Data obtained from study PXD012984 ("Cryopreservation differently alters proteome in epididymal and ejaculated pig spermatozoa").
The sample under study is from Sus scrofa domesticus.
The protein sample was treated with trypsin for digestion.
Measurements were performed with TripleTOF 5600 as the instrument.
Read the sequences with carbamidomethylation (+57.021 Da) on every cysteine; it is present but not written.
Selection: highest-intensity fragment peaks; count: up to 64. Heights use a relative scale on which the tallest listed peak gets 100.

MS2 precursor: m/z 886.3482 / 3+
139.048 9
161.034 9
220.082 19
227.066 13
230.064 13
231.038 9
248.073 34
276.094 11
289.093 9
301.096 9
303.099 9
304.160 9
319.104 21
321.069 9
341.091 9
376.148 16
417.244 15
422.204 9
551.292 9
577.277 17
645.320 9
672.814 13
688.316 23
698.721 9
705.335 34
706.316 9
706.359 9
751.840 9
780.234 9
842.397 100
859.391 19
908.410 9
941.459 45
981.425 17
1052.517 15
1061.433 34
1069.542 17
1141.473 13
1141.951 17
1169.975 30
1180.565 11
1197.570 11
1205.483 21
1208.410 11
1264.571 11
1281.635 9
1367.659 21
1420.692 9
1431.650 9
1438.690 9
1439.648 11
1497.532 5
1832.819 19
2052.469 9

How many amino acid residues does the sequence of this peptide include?
22 amino acid residues.

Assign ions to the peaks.
304.160 (y(2) +ER); 417.244 (y(3) +I); 577.277 (y(4) +C); 705.335 (y(5) +Q); 842.397 (y(6) +H); 941.459 (y(7) +V); 1069.542 (y(8) +Q); 1197.570 (y(9) +Q); 672.814 (y(10)++ +M(ox)); 1431.650 (y(11) +S); 751.840 (y(12)++ +A); 859.391 (y(14)++ +SQ); 1832.819 (y(15) +D); 981.425 (y(16)++ +E); 1061.433 (y(17)++ +C); 1141.473 (y(18)++ +C); 1169.975 (y(19)++ +G); 1205.483 (y(20)++ +A); 248.073 (b(2) +CS); 319.104 (b(3) +A); 688.316 (y(5)-NH3); 1180.565 (y(9)-NH3); 1367.659 (y(11)-CH4SO); 1438.690 (y(12)-CH4SO); 301.096 (b(3)-H2O); 321.069 (int. CC)

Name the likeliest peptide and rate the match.
CSAGCCEDSQASM(ox)QQVHQCIER
Posterior probability: 99%

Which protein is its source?
Protein FAM136A (A0A8D1UHR6), residues 48 to 69 (other genes whose proteins hold it: 1).